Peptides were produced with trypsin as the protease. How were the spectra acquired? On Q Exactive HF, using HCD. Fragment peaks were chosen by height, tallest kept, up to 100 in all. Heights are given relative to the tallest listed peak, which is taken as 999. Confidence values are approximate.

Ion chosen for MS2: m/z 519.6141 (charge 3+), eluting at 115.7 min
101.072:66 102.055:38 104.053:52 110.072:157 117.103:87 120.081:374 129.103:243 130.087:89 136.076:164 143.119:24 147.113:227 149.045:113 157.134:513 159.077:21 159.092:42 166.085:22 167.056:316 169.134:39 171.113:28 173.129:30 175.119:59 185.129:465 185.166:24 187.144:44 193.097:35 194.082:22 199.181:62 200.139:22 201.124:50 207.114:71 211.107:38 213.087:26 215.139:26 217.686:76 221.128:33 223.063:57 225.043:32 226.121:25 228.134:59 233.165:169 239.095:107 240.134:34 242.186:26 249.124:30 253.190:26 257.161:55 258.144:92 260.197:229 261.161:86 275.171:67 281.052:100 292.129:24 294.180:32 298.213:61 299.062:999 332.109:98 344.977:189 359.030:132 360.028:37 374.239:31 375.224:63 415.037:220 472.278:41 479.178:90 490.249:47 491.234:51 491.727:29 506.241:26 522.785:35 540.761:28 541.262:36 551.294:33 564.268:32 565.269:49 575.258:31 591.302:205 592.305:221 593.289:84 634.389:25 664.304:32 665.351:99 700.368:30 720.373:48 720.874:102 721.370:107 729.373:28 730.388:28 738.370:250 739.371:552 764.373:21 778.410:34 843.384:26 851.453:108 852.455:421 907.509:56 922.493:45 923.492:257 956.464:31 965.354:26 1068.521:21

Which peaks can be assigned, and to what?
101.072: immonium Q; 110.072: immonium H; 120.081: immonium F; 129.103: y1-H2O; 130.087: y1-NH3; 147.113: y1; 200.139: a2; 211.107: b2-NH3; 228.134: b2; 257.161: y2-H2O; 258.144: y2-NH3; 275.171: y2; 374.239: y3; 522.785: y9++; 551.294: y10++; 592.305: b11++; 634.389: y5; 665.351: y12++; 720.373: y13-H2O++; 720.874: y13-NH3++; 721.370: y13-NH3++ isotope; 729.373: y13++; 907.509: y8

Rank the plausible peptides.
VQDLGHGCIFLVQK
Match confidence: 99%

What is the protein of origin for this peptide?
Talin-2 (TLN2, Q9Y4G6), residues 1921 to 1934.